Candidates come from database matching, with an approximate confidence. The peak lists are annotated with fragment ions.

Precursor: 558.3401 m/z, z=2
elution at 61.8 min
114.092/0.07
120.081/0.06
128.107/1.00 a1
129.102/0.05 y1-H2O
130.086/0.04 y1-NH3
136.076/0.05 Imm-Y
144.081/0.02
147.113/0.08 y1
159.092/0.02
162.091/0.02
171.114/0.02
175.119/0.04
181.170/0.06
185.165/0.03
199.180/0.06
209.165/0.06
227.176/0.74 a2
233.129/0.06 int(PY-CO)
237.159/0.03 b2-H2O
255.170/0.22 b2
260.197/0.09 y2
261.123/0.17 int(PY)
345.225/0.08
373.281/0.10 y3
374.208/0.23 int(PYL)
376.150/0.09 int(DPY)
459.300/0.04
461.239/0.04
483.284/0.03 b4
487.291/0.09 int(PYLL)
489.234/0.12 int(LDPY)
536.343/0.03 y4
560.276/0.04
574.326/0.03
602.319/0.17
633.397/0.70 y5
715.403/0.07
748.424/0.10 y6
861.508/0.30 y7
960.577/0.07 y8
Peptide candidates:
#1 (ac)-LVLDPYLLK | probable
Chemical formula: C55H90N10O14
Explained intensity: 82%
Bonds covered: 8 of 8
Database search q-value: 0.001
Residues the ladder does not order: none

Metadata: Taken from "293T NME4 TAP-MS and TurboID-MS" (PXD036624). This one is from Homo sapiens. Experimental condition: strain: HEK293T; material: cells; treatment: bait: NME4. The protein sample was treated with trypsin for digestion. For these measurements the instrument was Q Exactive HF and fragmentation was done by HCD.